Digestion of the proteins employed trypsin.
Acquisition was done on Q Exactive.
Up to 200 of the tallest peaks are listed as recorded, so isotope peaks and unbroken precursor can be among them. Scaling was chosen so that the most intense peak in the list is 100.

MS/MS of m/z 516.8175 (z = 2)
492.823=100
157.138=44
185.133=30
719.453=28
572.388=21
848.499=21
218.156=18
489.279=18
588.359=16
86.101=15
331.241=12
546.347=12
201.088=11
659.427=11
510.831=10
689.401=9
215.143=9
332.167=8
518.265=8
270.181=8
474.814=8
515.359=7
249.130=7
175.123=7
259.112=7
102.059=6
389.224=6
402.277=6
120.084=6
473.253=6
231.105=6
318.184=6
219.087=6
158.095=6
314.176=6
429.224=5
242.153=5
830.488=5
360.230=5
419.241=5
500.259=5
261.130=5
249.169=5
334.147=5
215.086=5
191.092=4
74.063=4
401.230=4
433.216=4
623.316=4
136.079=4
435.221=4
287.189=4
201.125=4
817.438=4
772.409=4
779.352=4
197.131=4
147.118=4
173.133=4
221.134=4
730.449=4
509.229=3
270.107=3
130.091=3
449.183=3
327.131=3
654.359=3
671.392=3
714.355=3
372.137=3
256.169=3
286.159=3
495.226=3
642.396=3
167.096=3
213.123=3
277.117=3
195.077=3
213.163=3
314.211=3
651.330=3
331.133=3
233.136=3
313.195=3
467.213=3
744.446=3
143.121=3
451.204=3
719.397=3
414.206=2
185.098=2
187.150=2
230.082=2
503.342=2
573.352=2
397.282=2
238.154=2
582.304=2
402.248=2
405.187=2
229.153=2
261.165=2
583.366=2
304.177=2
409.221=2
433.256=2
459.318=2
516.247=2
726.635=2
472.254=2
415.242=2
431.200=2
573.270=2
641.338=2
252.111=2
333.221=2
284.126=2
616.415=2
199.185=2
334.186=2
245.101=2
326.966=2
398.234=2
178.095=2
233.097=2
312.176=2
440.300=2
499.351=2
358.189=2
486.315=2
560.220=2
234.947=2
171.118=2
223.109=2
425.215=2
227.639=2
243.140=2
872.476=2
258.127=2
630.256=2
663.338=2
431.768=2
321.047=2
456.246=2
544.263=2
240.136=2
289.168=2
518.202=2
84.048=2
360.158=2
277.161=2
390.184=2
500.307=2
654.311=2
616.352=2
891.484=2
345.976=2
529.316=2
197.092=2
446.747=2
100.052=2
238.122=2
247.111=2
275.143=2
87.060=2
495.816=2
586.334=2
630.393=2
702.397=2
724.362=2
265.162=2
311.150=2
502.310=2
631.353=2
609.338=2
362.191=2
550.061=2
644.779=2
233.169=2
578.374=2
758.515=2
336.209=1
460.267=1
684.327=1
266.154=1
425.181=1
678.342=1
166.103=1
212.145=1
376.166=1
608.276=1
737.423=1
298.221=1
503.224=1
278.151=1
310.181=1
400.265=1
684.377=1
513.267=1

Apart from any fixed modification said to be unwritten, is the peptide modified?
No, nothing to report.

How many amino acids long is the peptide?
10 residues.

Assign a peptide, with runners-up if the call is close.
- ALEFGLAIAK (99%)

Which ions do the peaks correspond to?
imm(E-H2O) (84.05) | imm(L/I) (86.10) | imm(E) (102.06) | imm(F) (120.08) | y1-NH3 (130.09) | y1 (147.12) | a2 (157.14) | b2 (185.13) | y2-NH3 (201.13) | y2 (218.16) | GLA internal (242.15) | AIA internal (256.17) | LAI internal (298.22) | b3 (314.18) | y3-NH3 (314.21) | FGL internal (318.18) | y3 (331.24) | EFG internal (334.15) | y7++ (360.23) | FGLA internal (389.22) | y4 (402.28) | b5-H2O (500.26) | y6 (572.39) | b6 (631.35) | b7-H2O (684.38) | b7 (702.40) | y7 (719.45) | y8-H2O (830.49) | y8 (848.50)